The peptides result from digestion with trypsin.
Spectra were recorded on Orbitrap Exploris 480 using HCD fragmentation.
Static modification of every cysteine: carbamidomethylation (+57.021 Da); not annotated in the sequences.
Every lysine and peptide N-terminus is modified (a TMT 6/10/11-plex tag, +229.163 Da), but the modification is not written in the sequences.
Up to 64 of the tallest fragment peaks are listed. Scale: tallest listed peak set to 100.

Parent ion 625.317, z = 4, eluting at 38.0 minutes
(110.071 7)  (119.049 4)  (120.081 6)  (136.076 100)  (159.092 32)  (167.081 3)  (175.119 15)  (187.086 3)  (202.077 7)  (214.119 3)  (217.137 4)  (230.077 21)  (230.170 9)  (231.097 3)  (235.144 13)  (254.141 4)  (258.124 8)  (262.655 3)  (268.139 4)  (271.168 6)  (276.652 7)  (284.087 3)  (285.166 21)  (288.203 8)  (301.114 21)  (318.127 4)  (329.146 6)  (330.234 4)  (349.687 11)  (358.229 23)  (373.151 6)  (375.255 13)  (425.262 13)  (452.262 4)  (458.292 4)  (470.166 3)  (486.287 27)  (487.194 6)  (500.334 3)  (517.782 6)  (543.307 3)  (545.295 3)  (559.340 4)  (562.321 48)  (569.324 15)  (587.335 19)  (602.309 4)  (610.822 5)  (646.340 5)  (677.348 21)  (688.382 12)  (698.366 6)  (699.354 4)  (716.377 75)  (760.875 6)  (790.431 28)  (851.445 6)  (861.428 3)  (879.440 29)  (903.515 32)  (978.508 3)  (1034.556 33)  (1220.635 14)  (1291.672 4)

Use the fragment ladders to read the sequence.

Taking the precursor at m/z 625.317 with its charge of 4+, we get a neutral mass of 2497.239 Da.

y series, C-terminal end first, starting from the mass of water plus a proton (19.018):
y1 175.119: +156.101 = R
y2 288.203: +113.084 = L/I
y3 425.262: +137.059 = H
y4 562.321: +137.059 = H
y5 677.348: +115.027 = D
y6 790.431: +113.083 = L/I
y7 903.515: +113.084 = L/I
y8 1034.556: +131.041 = M
y9 1220.635: +186.079 = W
y10 1291.672: +71.037 = A
From the last y ion up to MH+: 1206.57 = a gap of unknown composition

b ladder as read from the N-terminus, with a proton (1.007) as the base:
b1 358.229: +357.222 = Q with the terminal +229.16
b2 486.287: +128.058 = Q
b3 587.335: +101.048 = T
b4 716.377: +129.042 = E
b5 879.440: +163.063 = Y
b6 978.508: +99.068 = V

From b 978.508, y 1291.672 and the neutral mass: 229.07 = maybe D + N; order not shown

These singly charged ions give only part of the sequence: QQTEYV[229.07 Da]AWMLLDHHLR. Read L as L or I.

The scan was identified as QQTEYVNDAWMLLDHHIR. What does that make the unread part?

- ND: calculated 229.070, observed 229.07
Its calculated mass is 2497.238 Da, and the precursor gives 2497.239.

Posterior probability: 0.99
Fragment assignments:
136.076 → immonium Y
716.377 → b4
562.321 → y4
1034.556 → y8
159.092 → immonium W
903.515 → y7
879.440 → b5
790.431 → y6
486.287 → b2
358.229 → b1
301.114 → int NDA
230.077 → int ND
677.348 → y5
587.335 → b3
569.324 → b3-H2O
175.119 → y1
1220.635 → y9
425.262 → y3
688.382 → a4
230.170 → intact tag
288.203 → y2
258.124 → int AW
110.071 → immonium H
487.194 → int NDAW
698.366 → b4-H2O
760.875 → y12++
329.146 → int VND
517.782 → y8++
851.445 → a5
373.151 → int DAW
610.822 → y9++
646.340 → y10++
699.354 → b4-NH3
1291.672 → y10
452.262 → y7++
458.292 → a2
559.340 → a3
602.309 → y9-NH3++
330.234 → a1
318.127 → int WM
861.428 → b5-H2O
214.119 → int VN
231.097 → int TE
545.295 → y4-NH3
978.508 → b6